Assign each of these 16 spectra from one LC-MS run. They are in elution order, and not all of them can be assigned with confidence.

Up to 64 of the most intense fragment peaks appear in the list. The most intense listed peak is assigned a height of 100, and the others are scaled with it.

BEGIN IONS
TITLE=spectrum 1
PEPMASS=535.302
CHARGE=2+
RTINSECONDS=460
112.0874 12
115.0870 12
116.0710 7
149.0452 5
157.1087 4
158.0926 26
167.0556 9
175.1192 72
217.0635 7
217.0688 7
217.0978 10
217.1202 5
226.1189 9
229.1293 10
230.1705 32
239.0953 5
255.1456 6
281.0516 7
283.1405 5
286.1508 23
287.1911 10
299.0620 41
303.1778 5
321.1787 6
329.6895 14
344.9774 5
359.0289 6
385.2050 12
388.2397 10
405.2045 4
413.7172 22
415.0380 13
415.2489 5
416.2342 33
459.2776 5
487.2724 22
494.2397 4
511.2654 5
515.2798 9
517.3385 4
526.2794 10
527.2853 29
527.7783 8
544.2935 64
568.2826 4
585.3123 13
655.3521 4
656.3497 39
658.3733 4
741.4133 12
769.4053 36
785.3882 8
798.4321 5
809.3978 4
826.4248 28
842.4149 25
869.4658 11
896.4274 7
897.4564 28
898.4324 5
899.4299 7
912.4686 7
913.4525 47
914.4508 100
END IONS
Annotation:
* 175.1192 = y1+ +R
* 655.3521 = y5+
* 287.1911 = b1+ +(+229.16)-G
* 415.2489 = b2+ +Q
* 544.2935 = b3+ +E
* 157.1087 = y1-H2O+
* 158.0926 = y1-NH3+
* 255.1456 = y4-NH3++
* 526.2794 = b3-H2O+
* 112.0874 = imm(R-NH3)
* 230.1705 = tag ion
Leading candidate: (+229.16)-GQETHLR
Confidence: 25%
Competing matches: (+229.16)-GQPQASPR (25%)
The fragments do not clearly separate these candidates.
Probable second peptide in the scan: (+229.16)-GEAGPQGAR (2+), giving y3+ 303.1778, b2+ 416.2342, b3+ 487.2724, y6+ 585.3123, y7+ 656.3497, b6+ 769.4053, y8+ 785.3882, b7+ 826.4248, b8+ 897.4564

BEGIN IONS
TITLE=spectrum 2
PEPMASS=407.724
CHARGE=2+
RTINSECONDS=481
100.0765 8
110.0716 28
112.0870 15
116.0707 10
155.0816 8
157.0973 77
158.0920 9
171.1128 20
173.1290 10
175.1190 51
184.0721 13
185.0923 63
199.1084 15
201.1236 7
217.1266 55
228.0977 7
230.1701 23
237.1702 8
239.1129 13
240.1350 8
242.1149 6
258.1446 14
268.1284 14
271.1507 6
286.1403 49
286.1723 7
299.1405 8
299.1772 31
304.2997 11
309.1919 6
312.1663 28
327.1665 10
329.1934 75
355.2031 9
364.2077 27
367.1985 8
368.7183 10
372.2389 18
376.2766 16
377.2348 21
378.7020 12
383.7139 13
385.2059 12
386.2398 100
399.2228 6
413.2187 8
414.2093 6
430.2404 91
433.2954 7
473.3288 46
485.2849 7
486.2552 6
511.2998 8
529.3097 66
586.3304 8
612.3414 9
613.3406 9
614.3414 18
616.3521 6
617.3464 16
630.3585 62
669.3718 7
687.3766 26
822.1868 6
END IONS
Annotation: -
Leading candidate: none found

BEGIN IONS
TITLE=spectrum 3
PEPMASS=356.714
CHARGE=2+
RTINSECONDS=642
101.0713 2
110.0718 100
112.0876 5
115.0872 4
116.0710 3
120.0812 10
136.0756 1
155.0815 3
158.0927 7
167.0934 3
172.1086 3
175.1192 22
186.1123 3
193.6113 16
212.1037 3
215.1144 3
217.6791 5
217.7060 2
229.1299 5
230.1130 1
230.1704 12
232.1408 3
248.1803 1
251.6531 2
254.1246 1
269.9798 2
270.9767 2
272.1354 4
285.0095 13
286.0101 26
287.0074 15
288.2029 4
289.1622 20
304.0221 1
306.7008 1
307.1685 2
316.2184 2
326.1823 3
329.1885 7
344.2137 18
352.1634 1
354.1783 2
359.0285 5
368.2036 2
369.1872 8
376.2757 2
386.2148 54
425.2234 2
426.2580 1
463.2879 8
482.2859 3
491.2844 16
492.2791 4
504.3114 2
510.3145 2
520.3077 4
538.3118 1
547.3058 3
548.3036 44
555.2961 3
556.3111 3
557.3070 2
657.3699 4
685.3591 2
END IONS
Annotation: -
Leading candidate: no confident match

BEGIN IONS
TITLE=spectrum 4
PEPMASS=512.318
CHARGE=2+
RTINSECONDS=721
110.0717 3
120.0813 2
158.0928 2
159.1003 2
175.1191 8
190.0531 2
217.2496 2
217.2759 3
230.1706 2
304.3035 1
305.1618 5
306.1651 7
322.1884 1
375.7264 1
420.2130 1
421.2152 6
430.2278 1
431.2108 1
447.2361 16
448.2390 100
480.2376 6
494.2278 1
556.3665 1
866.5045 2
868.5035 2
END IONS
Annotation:
* 175.1191 = y1+ +R
* 556.3665 = b4+
* 375.7264 = b6++ +HG
* 158.0928 = y1-NH3+
* 110.0717 = imm(H)
* 230.1706 = tag ion
Leading candidate: (+229.16)-AIAAHGVR
Confidence: 75%
Competing matches: none

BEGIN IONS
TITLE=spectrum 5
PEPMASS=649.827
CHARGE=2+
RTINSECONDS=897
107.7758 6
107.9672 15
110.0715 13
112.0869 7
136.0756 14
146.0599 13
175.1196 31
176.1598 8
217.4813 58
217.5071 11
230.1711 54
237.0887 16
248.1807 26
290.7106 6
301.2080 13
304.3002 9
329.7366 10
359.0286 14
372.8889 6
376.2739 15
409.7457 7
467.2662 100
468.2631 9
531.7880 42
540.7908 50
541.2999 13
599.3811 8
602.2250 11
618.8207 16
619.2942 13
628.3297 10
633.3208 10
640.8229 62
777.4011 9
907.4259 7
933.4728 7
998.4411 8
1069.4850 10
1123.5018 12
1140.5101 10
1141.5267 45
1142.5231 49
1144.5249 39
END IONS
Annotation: -
Leading candidate: none found

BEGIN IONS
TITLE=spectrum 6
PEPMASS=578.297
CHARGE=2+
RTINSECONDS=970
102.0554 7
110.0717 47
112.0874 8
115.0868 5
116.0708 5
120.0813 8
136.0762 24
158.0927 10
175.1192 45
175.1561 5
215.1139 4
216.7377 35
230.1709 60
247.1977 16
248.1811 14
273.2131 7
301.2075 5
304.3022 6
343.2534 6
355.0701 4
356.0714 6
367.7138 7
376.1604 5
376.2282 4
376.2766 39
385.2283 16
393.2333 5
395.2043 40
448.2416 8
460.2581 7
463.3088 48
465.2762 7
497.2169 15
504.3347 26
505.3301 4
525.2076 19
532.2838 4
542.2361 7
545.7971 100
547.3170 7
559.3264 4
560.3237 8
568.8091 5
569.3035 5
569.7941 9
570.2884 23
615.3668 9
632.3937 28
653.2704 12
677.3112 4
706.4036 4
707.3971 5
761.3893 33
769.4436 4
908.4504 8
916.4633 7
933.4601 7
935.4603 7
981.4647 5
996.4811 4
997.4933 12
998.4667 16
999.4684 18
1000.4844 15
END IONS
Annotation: -
Leading candidate: no peptide assigned

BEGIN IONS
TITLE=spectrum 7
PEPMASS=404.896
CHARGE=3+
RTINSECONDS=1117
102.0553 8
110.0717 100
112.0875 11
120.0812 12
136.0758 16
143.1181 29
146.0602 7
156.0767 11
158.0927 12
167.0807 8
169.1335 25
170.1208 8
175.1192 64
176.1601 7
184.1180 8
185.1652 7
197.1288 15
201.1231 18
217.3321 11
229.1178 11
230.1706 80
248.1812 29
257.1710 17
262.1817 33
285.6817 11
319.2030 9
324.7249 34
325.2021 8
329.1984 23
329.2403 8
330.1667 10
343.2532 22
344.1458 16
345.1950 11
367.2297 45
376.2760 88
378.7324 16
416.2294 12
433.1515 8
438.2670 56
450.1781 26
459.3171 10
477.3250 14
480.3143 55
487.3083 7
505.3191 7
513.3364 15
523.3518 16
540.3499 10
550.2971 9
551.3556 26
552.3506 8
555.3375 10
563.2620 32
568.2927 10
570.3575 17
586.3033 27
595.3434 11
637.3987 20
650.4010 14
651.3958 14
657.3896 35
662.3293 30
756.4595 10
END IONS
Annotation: -
Leading candidate: none found

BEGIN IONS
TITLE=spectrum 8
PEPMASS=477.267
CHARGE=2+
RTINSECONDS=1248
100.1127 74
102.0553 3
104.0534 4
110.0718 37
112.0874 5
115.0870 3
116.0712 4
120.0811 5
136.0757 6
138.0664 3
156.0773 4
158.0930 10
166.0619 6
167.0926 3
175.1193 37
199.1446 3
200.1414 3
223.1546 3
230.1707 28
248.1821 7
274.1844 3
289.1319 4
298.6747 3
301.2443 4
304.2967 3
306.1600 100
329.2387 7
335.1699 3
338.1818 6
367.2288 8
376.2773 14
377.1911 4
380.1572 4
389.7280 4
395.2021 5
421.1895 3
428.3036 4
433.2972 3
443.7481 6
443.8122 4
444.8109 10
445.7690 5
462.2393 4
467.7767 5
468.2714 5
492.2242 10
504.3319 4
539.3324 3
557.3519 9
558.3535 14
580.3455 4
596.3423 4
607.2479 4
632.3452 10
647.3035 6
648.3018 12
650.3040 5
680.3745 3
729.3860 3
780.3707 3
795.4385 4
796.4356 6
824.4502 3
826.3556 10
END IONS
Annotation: -
Leading candidate: no peptide assigned

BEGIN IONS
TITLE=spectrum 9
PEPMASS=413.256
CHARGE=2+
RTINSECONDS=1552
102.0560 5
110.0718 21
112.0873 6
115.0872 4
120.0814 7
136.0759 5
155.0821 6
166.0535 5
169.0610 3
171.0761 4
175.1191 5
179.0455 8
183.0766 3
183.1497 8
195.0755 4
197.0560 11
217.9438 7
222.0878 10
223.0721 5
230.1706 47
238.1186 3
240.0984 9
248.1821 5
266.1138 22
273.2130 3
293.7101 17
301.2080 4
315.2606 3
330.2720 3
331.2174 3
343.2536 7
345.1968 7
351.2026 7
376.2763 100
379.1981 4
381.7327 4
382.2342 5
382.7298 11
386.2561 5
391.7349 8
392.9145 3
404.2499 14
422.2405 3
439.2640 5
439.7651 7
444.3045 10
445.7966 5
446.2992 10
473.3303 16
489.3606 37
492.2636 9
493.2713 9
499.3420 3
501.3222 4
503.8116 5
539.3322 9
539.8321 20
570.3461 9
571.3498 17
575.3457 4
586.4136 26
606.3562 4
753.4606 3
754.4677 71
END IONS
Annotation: -
Leading candidate: unidentified

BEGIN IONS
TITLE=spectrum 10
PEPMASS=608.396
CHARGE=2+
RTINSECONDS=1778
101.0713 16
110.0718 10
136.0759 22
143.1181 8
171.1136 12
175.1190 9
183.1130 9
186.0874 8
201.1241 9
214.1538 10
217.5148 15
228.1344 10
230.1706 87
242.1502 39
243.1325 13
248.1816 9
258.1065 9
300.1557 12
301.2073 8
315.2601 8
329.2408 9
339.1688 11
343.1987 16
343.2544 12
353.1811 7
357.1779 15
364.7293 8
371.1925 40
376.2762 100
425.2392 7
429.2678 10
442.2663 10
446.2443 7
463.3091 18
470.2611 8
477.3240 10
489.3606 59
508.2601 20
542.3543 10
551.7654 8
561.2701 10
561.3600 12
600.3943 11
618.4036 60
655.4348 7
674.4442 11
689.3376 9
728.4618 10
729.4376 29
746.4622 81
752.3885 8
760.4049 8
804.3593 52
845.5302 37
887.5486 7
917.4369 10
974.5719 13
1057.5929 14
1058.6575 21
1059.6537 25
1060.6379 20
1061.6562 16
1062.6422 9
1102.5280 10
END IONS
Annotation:
* 376.2762 = y1+ +K(+229.16)
* 561.3600 = y3+ +GQ
* 674.4442 = y4+ +L
* 301.2073 = b1+ +(+229.16)-A
* 429.2678 = b3+ +GA
* 542.3543 = b4+ +I
* 655.4348 = b5+ +L
* 101.0713 = imm(Q)
* 230.1706 = tag ion
Leading candidate: (+229.16)-AGAILGQK(+229.16)
Confidence: 50%
Competing matches: none

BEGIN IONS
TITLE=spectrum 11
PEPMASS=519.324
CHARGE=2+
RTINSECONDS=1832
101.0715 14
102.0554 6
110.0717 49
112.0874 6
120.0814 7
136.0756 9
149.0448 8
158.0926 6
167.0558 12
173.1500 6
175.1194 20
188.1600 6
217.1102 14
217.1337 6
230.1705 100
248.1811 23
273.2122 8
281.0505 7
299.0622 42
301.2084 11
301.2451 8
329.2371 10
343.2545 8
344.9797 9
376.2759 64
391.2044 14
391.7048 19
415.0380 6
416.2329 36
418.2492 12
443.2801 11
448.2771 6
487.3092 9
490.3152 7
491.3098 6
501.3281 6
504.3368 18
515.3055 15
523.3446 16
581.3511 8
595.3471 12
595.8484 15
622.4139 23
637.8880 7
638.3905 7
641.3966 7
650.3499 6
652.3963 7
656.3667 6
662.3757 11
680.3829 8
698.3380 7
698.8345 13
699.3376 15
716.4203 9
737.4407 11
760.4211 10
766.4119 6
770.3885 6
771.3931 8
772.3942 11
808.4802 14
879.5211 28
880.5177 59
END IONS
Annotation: -
Leading candidate: none found

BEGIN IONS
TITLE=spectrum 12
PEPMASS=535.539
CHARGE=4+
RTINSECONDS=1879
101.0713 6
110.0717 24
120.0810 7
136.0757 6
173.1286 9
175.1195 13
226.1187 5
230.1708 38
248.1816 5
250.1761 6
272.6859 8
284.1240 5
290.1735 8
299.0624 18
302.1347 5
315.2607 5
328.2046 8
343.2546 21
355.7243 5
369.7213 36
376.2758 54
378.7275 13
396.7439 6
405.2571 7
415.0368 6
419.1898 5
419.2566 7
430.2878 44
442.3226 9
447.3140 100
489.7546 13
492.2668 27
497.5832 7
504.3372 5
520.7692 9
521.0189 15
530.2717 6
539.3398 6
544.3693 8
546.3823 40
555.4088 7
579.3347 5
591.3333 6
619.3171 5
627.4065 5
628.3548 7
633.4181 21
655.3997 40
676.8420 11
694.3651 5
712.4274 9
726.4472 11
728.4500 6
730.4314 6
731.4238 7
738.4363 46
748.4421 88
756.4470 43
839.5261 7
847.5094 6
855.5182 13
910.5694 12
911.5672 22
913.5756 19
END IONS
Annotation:
* 376.2758 = y1+ +K(+229.16)
* 447.3140 = y2+ +A
* 546.3823 = y3+ +V
* 633.4181 = y4+ +S
* 756.4470 = b4+
* 378.7275 = b4++
* 430.2878 = y2-NH3+
* 619.3171 = y9-NH3++
* 738.4363 = b4-H2O+
* 369.7213 = b4-H2O++
* 101.0713 = imm(Q)
* 136.0757 = imm(Y)
* 230.1708 = tag ion
Leading candidate: (+229.16)-ELQREAEYEESVAK(+229.16)
Confidence: 50%
Competing matches: none

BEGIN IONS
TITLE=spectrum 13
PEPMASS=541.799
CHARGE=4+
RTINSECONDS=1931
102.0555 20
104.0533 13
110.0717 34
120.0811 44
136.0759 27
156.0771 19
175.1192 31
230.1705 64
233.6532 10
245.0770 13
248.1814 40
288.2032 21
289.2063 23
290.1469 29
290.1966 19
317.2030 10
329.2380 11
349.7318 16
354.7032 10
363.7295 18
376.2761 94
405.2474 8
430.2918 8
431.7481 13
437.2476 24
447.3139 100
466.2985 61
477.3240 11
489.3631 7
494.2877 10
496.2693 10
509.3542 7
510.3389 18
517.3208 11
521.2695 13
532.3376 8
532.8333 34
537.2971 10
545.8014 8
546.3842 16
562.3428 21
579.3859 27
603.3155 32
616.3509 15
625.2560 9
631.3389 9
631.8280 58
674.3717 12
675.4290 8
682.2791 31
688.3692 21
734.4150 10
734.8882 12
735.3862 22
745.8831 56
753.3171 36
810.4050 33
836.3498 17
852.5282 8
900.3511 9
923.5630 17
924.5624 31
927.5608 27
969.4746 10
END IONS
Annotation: -
Leading candidate: unknown
Part of the spectrum fits: (+229.16)-VHLFM(+15.99)AGGYDDR (3+), giving y1+ 175.1192, y2+ 290.1469, b2+ 466.2985, b3+ 579.3859, y5+ 625.2560, y6+ 682.2791, y7+ 753.3171, y8+ 900.3511

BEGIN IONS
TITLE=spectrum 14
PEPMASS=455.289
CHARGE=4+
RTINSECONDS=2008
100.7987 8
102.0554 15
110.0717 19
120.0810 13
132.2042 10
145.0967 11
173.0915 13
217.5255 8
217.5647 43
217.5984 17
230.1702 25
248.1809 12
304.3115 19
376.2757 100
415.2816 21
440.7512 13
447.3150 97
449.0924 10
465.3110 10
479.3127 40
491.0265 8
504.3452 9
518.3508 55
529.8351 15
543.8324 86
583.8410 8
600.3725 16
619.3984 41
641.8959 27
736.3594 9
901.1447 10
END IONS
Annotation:
* 376.2757 = y1+ +K(+229.16)
* 447.3150 = y2+ +A
* 518.3508 = y3+ +A
* 619.3984 = y4+ +T
* 415.2816 = b3++ +(+229.16)-K(+229.16)IE
* 479.3127 = b4++ +Q
* 543.8324 = b5++ +E
* 600.3725 = b6++ +L
* 641.8959 = b7-H2O++
* 145.0967 = internal TA-CO
* 173.0915 = internal TA
* 102.0554 = imm(E)
* 230.1702 = tag ion
Leading candidate: (+229.16)-K(+229.16)IEQELTAAK(+229.16)
Confidence: 95%
Competing matches: none

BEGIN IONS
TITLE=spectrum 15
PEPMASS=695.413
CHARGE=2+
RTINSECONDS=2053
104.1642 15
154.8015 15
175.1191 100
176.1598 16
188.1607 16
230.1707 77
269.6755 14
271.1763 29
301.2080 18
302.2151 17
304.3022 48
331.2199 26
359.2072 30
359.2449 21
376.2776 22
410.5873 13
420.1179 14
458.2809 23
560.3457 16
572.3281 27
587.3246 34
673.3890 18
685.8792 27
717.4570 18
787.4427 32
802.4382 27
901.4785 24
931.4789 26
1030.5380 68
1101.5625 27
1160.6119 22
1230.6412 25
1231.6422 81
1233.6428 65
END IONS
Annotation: -
Leading candidate: unknown
Part of the spectrum fits: (+229.16)-EVESLNEALR (2+), giving y1+ 175.1191, b2+ 458.2809, b3+ 587.3246, b5+ 787.4427, y7+ 802.4382, b6+ 901.4785, y8+ 931.4789, b8+ 1101.5625

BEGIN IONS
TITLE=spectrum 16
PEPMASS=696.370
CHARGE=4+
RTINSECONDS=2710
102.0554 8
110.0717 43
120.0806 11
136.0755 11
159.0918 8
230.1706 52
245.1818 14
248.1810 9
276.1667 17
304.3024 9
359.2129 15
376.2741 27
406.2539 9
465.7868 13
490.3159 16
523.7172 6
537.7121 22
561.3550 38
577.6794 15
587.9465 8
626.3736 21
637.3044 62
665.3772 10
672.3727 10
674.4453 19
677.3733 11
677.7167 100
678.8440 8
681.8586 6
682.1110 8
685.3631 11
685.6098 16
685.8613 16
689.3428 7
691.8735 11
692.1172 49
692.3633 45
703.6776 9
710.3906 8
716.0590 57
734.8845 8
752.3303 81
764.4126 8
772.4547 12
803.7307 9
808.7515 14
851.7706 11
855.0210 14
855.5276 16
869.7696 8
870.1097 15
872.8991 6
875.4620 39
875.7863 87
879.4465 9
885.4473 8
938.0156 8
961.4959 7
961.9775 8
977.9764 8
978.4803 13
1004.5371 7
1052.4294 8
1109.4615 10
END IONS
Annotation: -
Leading candidate: unidentified

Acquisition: Taxonomy: Rattus norvegicus. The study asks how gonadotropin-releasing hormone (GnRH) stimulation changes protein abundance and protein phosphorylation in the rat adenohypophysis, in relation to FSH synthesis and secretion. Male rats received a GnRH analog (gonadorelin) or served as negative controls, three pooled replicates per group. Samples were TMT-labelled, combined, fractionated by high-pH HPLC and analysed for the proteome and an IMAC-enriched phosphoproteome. Digestion of the proteins employed trypsin. MS2 spectra: HCD, acquired on Q Exactive HF.